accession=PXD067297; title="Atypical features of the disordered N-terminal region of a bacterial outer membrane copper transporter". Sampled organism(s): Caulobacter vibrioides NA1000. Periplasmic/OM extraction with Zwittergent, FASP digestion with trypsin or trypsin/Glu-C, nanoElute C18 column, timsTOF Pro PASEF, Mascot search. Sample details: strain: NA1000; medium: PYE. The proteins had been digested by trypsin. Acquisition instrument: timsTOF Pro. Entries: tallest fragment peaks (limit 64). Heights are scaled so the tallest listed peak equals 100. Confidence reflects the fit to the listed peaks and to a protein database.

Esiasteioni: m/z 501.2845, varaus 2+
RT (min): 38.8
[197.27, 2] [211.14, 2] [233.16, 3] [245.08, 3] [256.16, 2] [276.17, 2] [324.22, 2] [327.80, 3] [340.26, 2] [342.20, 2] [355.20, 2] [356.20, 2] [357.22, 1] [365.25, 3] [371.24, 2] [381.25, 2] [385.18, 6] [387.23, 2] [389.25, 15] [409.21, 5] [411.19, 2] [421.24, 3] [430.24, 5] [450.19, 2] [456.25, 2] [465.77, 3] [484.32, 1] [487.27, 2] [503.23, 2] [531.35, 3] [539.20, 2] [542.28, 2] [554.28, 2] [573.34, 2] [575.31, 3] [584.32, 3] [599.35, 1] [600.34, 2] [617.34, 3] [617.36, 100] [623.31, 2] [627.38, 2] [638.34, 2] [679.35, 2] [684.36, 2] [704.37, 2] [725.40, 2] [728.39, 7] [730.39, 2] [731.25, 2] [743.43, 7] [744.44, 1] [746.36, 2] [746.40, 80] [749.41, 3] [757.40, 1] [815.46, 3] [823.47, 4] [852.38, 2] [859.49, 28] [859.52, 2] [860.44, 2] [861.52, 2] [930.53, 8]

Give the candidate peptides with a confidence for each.
AALEDLLTR (confident)

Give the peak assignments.
245.08 is internal ED; 342.20 is internal DLL; 371.24 is y3-H2O; 389.25 is y3; 421.24 is y7-H2O++; 430.24 is y7++; 465.77 is y8++; 484.32 is y4-H2O; 599.35 is y5-H2O; 600.34 is y5-NH3; 617.36 is y5; 728.39 is y6-H2O; 746.40 is y6; 859.49 is y7; 930.53 is y8

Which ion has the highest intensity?
m/z 617.36 is y5: the last 5 residues (DLLTR), charge 1+.

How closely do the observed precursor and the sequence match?
Referenced to the computed m/z of 501.2849, the error is -0.9 ppm.